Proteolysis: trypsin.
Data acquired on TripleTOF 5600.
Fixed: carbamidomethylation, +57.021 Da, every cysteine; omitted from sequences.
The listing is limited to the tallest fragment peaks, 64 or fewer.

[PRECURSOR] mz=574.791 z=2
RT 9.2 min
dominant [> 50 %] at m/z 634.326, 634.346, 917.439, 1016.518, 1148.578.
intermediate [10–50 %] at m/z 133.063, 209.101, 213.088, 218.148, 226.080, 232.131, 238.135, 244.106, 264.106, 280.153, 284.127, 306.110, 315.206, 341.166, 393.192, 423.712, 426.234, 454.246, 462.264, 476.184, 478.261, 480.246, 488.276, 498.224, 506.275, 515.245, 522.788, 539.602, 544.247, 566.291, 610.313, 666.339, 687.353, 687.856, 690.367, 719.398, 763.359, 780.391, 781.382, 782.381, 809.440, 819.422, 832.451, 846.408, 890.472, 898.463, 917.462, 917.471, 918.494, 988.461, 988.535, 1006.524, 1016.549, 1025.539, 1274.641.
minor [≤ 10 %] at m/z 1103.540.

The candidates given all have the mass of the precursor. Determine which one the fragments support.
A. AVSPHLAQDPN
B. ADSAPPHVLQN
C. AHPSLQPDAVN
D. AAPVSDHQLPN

C. The counts of b and y ions that match are 2 for A, 2 for B, 11 for C and 3 for D.

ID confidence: very strong, 99%
Fragment ions: {"y(1)": 133.063, "b(2)": 209.101, "y(2)": 232.131, "internal-PDA": 284.127, "b(4)": 393.192, "b(8) 2+": 423.712, "internal-PSLQ": 426.234, "y(5)-NH3": 498.224, "b(5)": 506.275, "y(5)": 515.245, "b(6)": 634.326, "b(8)": 846.408, "b(9)": 917.439, "b(10)": 1016.518, "prec": 1148.578}